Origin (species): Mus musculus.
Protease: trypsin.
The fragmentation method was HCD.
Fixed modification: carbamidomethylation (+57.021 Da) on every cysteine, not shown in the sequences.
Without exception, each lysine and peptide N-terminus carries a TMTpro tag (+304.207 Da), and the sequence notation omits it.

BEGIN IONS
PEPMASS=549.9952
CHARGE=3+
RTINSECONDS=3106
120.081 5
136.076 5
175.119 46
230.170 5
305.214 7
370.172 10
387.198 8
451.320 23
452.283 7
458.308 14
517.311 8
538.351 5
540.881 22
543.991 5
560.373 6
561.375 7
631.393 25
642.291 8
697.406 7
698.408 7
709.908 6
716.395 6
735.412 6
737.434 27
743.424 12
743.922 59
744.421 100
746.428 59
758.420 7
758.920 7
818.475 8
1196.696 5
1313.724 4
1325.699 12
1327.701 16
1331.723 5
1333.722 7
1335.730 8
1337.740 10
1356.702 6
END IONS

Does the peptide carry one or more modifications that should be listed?
No modification to report.

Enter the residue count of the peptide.
8 residues in total.

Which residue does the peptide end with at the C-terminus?
That is arginine (R).

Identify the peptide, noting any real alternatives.
FYTLKPDR
Estimated confidence: almost certain, 98%

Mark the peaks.
immonium F 120.08 | immonium Y 136.08 | y1 175.12 | whole tag 305.21 | y3-NH3 370.17 | y3 387.20 | b1 452.28 | precursor-H2O+++ 543.99 | b5++ 631.39 | b3 716.40 | b7++ 737.43 | y7 1196.70